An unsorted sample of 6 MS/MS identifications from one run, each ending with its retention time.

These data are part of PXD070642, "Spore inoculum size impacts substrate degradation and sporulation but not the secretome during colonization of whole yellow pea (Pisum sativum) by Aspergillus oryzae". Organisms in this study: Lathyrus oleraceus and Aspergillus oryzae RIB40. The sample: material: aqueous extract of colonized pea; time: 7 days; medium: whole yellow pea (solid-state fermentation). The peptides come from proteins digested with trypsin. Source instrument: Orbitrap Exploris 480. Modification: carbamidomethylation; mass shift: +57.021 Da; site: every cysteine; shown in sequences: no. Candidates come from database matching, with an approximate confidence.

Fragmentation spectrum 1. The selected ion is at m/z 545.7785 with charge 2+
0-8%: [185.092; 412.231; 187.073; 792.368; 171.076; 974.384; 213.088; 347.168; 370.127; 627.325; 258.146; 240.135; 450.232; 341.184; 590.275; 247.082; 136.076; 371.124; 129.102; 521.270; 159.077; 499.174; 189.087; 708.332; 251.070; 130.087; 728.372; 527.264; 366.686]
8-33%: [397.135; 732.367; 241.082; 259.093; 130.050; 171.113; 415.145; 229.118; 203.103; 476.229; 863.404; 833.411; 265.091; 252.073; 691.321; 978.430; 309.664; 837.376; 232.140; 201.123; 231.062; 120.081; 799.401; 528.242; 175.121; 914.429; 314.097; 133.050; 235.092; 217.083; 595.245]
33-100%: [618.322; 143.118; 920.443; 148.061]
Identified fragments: {"175.121": "y1", "450.232": "y4", "521.270": "y5", "618.322": "y6", "309.664": "y6^2", "732.367": "y7", "366.686": "y7^2", "833.411": "y8", "920.443": "y9", "171.113": "b2", "258.146": "b3", "240.135": "b3-H2O", "341.184": "b4-H2O", "143.118": "a2"}
Suggested sequence: GISTNPASTSR, very high, 99%
Retention time: 19.8 min

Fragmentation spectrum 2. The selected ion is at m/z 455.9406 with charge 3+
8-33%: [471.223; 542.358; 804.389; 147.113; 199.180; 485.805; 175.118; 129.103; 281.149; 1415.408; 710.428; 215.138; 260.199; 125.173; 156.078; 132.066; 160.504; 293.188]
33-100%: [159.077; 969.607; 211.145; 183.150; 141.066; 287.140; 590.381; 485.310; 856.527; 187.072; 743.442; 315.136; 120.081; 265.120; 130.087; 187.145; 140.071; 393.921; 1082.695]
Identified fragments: {"147.113": "y1", "260.199": "y2", "743.442": "y6", "856.527": "y7", "969.607": "y8", "485.310": "y8^2", "1082.695": "y9", "590.381": "y10^2", "393.921": "y10^3", "187.072": "b2", "129.103": "y1-H2O", "130.087": "y1-NH3", "159.077": "a2"}
Suggested sequence: GEPLLITRPEIK, very high, 99%
Retention time: 48.4 min

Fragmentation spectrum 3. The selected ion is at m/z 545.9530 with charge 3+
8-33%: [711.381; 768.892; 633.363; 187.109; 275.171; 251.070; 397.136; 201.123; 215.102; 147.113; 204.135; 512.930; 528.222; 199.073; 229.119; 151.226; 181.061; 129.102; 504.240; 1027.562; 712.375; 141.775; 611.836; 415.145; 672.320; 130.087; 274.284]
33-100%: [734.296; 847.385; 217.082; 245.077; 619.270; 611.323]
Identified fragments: {"147.113": "y1", "204.135": "y2", "275.171": "y3", "633.363": "y7", "1027.562": "y11", "611.323": "y13^2", "711.381": "y15^2", "768.892": "y16^2", "512.930": "y16^3", "215.102": "b2", "129.102": "y1-H2O", "130.087": "y1-NH3", "187.109": "a2"}
Suggested sequence: VDSIGHGTHVSGTIAGK, very high, 99%
Retention time: 23.7 min

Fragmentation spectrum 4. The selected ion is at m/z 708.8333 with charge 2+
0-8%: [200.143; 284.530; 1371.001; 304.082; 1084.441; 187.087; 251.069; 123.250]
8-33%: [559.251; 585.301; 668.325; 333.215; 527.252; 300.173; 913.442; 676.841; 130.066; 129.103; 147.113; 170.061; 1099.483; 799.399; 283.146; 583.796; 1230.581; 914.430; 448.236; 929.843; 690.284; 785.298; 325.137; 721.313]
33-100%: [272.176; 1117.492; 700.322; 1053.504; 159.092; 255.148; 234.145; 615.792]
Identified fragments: {"147.113": "y1", "234.145": "y2", "333.215": "y3", "448.236": "y4", "585.301": "y5", "700.322": "y6", "799.399": "y7", "913.442": "y8", "1117.492": "y10", "559.251": "y10^2", "1230.581": "y11", "615.792": "y11^2", "300.173": "b2", "1084.441": "b9", "129.103": "y1-H2O", "1053.504": "y10-CH4SO", "1099.483": "y10-H2O", "527.252": "y10-CH4SO^2", "583.796": "y11-CH4SO^2", "272.176": "a2", "159.092": "imm(W)"}
Suggested sequence: WLGM(ox)NVDHDVSK, very high, 99%
Retention time: 42.6 min

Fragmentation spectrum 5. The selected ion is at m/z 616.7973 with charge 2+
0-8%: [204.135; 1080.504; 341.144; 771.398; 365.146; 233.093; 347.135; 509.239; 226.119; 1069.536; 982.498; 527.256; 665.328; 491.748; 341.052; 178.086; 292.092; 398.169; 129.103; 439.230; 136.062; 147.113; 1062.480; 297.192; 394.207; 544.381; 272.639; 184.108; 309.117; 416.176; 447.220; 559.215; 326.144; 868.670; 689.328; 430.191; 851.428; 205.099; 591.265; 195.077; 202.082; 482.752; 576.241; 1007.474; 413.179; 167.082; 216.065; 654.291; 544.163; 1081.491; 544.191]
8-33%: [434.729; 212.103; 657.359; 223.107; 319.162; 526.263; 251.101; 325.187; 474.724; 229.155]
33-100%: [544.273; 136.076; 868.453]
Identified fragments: {"147.113": "y1", "204.135": "y2", "319.162": "y3", "447.220": "y4", "544.273": "y5", "272.639": "y5^2", "657.359": "y6", "771.398": "y7", "868.453": "y8", "434.729": "y8^2", "982.498": "y9", "491.748": "y9^2", "1069.536": "y10", "251.101": "b2", "365.146": "b3", "576.241": "b5", "689.328": "b6", "129.103": "y1-H2O", "430.191": "y4-NH3", "526.263": "y5-H2O", "851.428": "y8-NH3", "482.752": "y9-H2O^2", "233.093": "b2-H2O", "347.135": "b3-H2O", "559.215": "b5-NH3", "223.107": "a2", "184.108": "int NP-CO", "202.082": "int SN", "212.103": "int NP", "226.119": "int PQ", "325.187": "int PNI", "326.144": "int NPN", "341.144": "int PQD", "398.169": "int PQDG", "413.179": "int SNPN", "439.230": "int NPNI", "665.328": "int PNIPQD", "136.076": "imm(Y)"}
Suggested sequence: YSNPNIPQDGK, very high, 99%
Retention time: 31.1 min

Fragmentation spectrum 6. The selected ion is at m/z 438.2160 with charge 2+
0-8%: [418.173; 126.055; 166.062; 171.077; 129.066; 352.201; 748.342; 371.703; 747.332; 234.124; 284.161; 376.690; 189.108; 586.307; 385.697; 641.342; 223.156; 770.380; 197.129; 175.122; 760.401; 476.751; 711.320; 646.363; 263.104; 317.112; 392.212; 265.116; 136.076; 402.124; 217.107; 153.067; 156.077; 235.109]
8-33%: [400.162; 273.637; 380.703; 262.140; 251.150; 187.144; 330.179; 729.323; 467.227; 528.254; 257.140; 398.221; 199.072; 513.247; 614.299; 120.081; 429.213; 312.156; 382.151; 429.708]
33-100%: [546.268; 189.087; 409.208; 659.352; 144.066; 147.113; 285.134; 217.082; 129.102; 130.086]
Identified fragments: {"147.113": "y1", "262.140": "y2", "409.208": "y3", "546.268": "y4", "273.637": "y4^2", "659.352": "y5", "330.179": "y5^2", "760.401": "y6", "380.703": "y6^2", "217.082": "b2", "467.227": "b4", "614.299": "b5", "729.323": "b6", "129.102": "y1-H2O", "130.086": "y1-NH3", "528.254": "y4-H2O", "641.342": "y5-H2O", "199.072": "b2-H2O", "312.156": "b3-H2O", "189.087": "a2", "429.213": "parent-H2O^2", "429.708": "parent-NH3^2", "223.156": "int IH-CO", "235.109": "int FD-CO", "251.150": "int IH", "257.140": "int HF-CO", "263.104": "int FD", "285.134": "int HF", "352.201": "int TIH", "398.221": "int IHF", "400.162": "int HFD", "513.247": "int IHFD", "120.081": "imm(F)"}
Suggested sequence: DTIHFDK, very high, 99%
Retention time: 39.2 min